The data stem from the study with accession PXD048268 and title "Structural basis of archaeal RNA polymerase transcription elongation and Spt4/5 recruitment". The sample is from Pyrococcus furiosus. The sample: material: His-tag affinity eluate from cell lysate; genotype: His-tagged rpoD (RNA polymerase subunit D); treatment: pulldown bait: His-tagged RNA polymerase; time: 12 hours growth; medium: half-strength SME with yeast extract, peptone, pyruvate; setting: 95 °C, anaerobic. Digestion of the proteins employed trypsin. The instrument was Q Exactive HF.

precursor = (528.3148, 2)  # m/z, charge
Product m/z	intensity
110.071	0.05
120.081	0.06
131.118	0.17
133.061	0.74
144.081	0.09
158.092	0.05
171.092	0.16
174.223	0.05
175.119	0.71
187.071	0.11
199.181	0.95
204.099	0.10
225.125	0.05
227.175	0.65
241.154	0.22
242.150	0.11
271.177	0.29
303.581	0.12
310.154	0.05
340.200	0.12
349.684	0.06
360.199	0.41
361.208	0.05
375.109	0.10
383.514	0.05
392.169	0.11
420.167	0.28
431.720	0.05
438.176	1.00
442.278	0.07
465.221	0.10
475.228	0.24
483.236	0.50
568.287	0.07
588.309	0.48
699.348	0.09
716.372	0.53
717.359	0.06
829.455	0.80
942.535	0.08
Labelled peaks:
m/z 158.09: y1-NH3
m/z 175.12: y1
m/z 187.07: int GE
m/z 199.18: a2
m/z 227.18: b2
m/z 349.68: y7-H2O^2
m/z 360.20: y3
m/z 699.35: y7-NH3
m/z 716.37: y7
m/z 829.46: y8
m/z 942.54: y9
Match: ILLAVGEGQR
Estimated probability: 98%
Formula: C46H82N14O14 | Calculated mass: 1054.6135 Da | Precursor error: +1.5 ppm | Explained intensity: 45% | Bond coverage: 5 of 9 | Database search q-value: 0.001 | From protein: Glutamine amidotransferase type-2 domain-containing protein (PF0025, Q8U4Q4) | Protein's organism: Pyrococcus furiosus | Observed mass: 1054.615 Da | Residues whose order the peaks leave open: A4-E7, G8-Q9